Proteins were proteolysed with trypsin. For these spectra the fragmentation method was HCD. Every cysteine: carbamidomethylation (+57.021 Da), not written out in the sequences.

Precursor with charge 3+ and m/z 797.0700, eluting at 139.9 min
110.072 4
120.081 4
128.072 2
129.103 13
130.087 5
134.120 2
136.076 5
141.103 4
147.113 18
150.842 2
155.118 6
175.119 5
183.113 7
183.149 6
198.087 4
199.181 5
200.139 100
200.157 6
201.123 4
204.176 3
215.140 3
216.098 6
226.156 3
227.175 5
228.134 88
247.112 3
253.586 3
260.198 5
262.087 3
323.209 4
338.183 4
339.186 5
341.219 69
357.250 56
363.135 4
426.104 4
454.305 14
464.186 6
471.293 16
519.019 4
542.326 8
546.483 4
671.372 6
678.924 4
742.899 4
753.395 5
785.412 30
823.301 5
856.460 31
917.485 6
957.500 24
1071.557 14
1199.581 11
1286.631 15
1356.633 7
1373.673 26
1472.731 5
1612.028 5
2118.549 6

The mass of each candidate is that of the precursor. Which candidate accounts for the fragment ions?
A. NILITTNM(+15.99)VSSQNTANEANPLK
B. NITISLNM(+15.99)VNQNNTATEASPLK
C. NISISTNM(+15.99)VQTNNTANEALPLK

A, which is NILITTNM(+15.99)VSSQNTANEANPLK.

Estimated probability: 99%
Annotated peaks:
y1-18	129.10
y1-17	130.09
y1	147.11
TN-18 internal	198.09
IL-28 internal	199.18
a2	200.14
IT internal	215.14
TN internal	216.10
IL internal	227.18
b2	228.13
M(+15.99)V internal	247.11
y2	260.20
NM(+15.99) internal	262.09
b3-18	323.21
b3	341.22
y3	357.25
TNM(+15.99) internal	363.14
b4	454.31
y4	471.29
y5	542.33
y6	671.37
y7	785.41
y8	856.46
b8	917.49
y9	957.50
y10	1071.56
y11	1199.58
y12	1286.63
y13-17	1356.63
y13	1373.67
y14	1472.73